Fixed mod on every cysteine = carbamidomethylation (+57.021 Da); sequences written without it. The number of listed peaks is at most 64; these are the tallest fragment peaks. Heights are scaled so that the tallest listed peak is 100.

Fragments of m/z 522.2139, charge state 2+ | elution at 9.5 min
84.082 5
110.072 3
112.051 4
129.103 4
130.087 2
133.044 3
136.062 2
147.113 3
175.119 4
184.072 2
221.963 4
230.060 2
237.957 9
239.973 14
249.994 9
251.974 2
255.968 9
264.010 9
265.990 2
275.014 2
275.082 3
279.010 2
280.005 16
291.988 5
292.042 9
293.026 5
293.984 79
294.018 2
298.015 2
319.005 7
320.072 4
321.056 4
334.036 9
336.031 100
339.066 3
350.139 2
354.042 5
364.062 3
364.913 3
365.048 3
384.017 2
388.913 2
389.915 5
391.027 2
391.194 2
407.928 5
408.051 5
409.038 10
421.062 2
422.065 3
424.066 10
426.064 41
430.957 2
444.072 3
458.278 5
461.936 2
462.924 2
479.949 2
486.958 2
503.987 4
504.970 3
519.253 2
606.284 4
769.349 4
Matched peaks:
175.119,y1 +R
391.194,y3 +SE
519.253,y4 +Q
606.284,y5 +S
769.349,y6 +Y
275.082,b2 +CN
133.044,a1
Best candidate: CNYSQSER
Conf.: fairly high, 90%
Runners-up: n/a
PTMs: only the fixed ones | Mass error: -0.5 ppm | Explained intensity: 4% | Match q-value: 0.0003 | From protein: Zinc finger CCCH-type antiviral protein 1 (ZC3HAV1, Q7Z2W4) | Organism: Homo sapiens | Precursor neutral mass: 1042.413 Da | Order not shown by the fragments: C1-N2, S6-E7

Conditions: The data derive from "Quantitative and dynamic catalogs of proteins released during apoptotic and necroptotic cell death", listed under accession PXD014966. The biological source of the sample is Homo sapiens. Recorded for this sample: time: 1 h; method: label-free. The protease here was trypsin. Precursor fragmentation: HCD.